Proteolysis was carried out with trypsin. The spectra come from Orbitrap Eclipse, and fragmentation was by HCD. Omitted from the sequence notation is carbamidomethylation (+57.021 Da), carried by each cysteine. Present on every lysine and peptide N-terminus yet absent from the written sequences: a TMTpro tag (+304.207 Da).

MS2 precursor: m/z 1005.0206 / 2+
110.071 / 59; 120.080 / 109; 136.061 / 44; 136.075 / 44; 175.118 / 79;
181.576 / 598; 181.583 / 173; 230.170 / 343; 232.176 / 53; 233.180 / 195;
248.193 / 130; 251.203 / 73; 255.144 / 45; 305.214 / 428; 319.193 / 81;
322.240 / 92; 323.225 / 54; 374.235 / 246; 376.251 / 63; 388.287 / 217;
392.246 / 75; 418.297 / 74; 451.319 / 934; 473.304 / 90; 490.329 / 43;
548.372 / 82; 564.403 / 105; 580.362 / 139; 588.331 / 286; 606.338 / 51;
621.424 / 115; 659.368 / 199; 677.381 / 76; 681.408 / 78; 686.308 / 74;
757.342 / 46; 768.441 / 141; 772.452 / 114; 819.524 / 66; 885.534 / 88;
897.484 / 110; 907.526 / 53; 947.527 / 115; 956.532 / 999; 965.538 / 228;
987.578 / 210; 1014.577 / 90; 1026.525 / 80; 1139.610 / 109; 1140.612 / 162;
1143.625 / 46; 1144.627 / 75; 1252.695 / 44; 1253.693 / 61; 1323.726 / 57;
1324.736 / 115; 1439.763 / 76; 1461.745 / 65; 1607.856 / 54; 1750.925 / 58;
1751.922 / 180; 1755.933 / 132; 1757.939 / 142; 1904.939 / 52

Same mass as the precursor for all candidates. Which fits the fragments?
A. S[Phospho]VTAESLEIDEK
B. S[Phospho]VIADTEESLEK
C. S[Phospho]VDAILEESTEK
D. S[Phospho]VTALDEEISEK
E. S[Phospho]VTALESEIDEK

Candidate C. Ion matches (b and y): 2 for A, 3 for B, 11 for C, 2 for D and 2 for E.

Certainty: confident
Fragment matches:
305.214: intact tag
451.319: y(1)
473.304: b(2)-H3PO4
580.362: y(2)
588.331: b(3)-H3PO4
659.368: b(4)-H3PO4
681.408: y(3)
686.308: b(3)
757.342: b(4)
768.441: y(4)
772.452: b(5)-H3PO4
885.534: b(6)-H3PO4
897.484: y(5)
1014.577: b(7)-H3PO4
1026.525: y(6)
1139.610: y(7)
1143.625: b(8)-H3PO4
1252.695: y(8)
1253.693: y(8) 13C
1323.726: y(9)